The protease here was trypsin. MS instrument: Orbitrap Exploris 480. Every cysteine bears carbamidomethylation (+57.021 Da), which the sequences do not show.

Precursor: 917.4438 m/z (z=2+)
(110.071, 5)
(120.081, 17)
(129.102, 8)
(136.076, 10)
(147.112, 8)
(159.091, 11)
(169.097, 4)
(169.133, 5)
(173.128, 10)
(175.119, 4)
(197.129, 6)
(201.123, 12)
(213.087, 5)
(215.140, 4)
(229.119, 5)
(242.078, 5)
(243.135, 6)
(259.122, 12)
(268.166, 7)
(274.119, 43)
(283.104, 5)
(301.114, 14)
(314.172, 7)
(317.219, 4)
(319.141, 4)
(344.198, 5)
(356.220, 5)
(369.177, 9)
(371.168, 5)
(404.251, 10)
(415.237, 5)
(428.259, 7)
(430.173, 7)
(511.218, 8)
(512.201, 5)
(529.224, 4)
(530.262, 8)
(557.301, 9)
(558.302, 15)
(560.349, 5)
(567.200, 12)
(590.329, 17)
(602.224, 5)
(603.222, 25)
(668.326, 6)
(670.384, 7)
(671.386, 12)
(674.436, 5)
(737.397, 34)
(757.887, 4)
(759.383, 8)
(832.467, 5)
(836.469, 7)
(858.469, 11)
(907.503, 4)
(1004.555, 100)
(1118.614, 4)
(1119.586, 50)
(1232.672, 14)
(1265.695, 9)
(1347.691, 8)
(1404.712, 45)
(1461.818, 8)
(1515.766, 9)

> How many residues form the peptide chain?
Residues: 16.

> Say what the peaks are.
1004.555: y9
1119.586: y10
1404.712: y13
274.119: a2
737.397: y6
590.329: y5
120.081: imm(F)
1232.672: y11
301.114: QGD internal
201.123: DI-CO internal
159.091: imm(W)
404.251: y4
1515.766: y14-NH3
1347.691: y12
147.112: y1
129.102: y1-H2O
430.173: b3
836.469: y7
268.166: PAV internal
602.224: b5
229.119: DI internal
213.087: DP internal
415.237: PAVF internal
169.097: PA internal
757.887: y14-H2O++
907.503: y8
317.219: y3

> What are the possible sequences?
DWQGDIDPAVFWSAVK
Confidence: very high
Alternative assignments: none

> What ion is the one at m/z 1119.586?
At m/z 1119.586 the ion is y10, which denotes the last 10 residues (DPAVFWSAVK), charge 1+.

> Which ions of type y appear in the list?
y1, y3, y4, y5, y6, y7, y8, y9, y10, y11, y12 and y13.

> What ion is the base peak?
m/z 1004.555: y9, the last 9 residues (PAVFWSAVK), charge 1+.

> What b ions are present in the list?
b3 and b5.